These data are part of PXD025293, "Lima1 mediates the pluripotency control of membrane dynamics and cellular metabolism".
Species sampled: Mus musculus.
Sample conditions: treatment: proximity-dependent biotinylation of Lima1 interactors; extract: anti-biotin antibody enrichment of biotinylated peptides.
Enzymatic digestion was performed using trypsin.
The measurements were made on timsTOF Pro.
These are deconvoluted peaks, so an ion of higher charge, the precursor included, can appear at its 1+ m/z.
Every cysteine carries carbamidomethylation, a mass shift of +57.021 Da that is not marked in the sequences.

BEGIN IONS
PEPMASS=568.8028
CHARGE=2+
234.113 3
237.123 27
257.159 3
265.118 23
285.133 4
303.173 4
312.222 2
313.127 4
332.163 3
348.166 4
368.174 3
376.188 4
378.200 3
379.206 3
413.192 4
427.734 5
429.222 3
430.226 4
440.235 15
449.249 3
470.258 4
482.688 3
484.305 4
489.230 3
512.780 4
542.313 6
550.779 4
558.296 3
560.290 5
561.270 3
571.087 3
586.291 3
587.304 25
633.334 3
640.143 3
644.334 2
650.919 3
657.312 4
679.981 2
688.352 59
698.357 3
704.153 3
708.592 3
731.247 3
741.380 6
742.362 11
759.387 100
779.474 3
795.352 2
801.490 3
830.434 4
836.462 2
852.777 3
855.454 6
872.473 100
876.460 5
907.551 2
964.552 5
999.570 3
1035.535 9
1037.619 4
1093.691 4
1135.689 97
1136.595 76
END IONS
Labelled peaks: 237.123 a2, 265.118 b2, 285.133 internal FH, 303.173 y2, 378.200 b3, 413.192 internal FHQ, 427.734 y7-H2O 2+, 440.235 y3, 587.304 y4, 688.352 y5, 741.380 y6-H2O, 742.362 y6-NH3, 759.387 y6, 855.454 y7-NH3, 872.473 y7, 1035.535 y8
Possible sequences:
1. TYLATFHQR [very likely]
Modified residues: none
Precursor error: +12.0 ppm
Share of listed intensity explained: 55%
Cleavages seen: 7 of 8
Protein: Eukaryotic translation initiation factor 3 subunit B (Eif3b, Q8JZQ9)
Protein's organism: Mus musculus
Precursor neutral mass: 1135.591 Da
Cleavage: one end was not made by the enzyme